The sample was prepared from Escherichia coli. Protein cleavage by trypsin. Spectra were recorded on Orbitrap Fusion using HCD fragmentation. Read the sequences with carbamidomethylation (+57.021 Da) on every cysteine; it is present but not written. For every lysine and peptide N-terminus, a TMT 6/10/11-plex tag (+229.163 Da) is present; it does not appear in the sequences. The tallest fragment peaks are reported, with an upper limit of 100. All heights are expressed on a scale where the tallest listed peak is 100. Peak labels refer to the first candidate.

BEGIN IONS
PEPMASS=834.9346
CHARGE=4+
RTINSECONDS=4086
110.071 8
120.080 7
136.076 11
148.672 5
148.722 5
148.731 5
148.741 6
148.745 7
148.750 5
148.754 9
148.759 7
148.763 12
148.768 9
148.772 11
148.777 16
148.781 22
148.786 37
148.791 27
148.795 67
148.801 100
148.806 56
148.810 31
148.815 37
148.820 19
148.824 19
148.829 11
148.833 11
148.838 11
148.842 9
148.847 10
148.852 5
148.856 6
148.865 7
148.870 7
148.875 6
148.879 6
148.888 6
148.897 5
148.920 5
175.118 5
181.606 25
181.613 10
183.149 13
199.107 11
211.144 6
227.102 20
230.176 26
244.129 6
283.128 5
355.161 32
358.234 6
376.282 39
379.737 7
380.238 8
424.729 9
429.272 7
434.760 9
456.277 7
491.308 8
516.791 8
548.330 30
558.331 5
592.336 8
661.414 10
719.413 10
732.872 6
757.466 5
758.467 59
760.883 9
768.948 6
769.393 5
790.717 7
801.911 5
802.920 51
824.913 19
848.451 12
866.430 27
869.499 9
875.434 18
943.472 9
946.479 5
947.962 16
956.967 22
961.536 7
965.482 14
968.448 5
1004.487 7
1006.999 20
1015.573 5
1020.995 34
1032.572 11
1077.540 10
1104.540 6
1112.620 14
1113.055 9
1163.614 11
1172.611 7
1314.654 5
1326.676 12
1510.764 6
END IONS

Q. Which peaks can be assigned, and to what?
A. 376.282: y_1; 491.308: y_2; 548.330: y_3; 661.414: y_4; 758.467: y_5; 379.737: y_5 2+; 1015.573: y_7; 1112.620: y_8; 358.234: b_1; 429.272: b_2; 592.336: b_3; 848.451: b_6; 961.536: b_7; 1032.572: b_8; 1163.614: b_9; 1326.676: b_10; 760.883: b_12 2+; 824.913: b_13 2+; 875.434: b_14 2+; 956.967: b_15 2+; 1020.995: b_16 2+; 1077.540: b_17 2+; 1113.055: b_18 2+; 869.499: y_6-NH3; 434.760: y_6-H2O 2+; 866.430: b_14-H2O 2+; 947.962: b_15-H2O 2+; 1104.540: b_18-NH3 2+; 355.161: int PEQ; 110.071: imm. H; 136.076: imm. Y

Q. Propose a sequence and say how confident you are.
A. QAYGQALAMYHGQTYQIAPEQPLGDK
Confidence: 0.99
Alternative assignments: none in contention

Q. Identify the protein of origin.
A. Intermembrane phospholipid transport system binding protein MlaC (mlaC, P0ADV7), residues 103 to 128.

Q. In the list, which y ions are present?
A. y1, y2, y3, y4, y5, y7 and y8.

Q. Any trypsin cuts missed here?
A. None.